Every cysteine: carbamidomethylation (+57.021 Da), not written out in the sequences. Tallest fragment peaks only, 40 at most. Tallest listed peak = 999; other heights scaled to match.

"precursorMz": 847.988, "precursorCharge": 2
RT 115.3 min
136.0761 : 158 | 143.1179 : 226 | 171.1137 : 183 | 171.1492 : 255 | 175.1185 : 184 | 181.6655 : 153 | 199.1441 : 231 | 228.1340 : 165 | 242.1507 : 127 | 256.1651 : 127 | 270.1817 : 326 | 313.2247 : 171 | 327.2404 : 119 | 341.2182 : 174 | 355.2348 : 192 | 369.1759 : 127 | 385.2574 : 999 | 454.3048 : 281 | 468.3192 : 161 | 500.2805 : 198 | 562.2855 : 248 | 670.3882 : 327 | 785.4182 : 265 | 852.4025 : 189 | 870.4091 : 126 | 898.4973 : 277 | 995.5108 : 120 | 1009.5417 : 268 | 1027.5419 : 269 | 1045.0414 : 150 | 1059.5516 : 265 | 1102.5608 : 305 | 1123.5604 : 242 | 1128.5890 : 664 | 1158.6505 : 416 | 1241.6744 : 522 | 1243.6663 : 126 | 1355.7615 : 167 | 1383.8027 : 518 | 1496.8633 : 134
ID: VVAALLTELDGIDPLR
Match confidence: near certain
Formula: C76H131N19O24
Calculated mass: 1693.9614 Da
Backbone bonds with an ion: 12 of 15
Organism: Mycobacterium tuberculosis
Observed mass: 1693.961 Da
Residues whose order the peaks leave open: G11-I12, P14-L15
Identified fragments: VA-CO internal at 143.1179, VA internal at 171.1137, a2 at 171.1492, y1 at 175.1185, b2 at 199.1441, VAA internal at 242.1507, AAL internal at 256.1651, b3 at 270.1817, a4 at 313.2247, b4 at 341.2182, VAAL internal at 355.2348, y3 at 385.2574, b5 at 454.3048, y4 at 500.2805, y6 at 670.3882, y7 at 785.4182, y8 at 898.4973, y9-H2O at 1009.5417, y9 at 1027.5419, y10 at 1128.5890, y11 at 1241.6744

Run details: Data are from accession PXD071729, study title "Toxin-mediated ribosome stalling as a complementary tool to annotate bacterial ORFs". The sample was obtained from Mycobacterium tuberculosis H37Rv. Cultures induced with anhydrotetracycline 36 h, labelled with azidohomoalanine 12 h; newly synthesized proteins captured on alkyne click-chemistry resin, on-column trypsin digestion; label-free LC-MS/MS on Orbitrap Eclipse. Digestion of the proteins employed trypsin. Acquisition was done on Orbitrap Eclipse.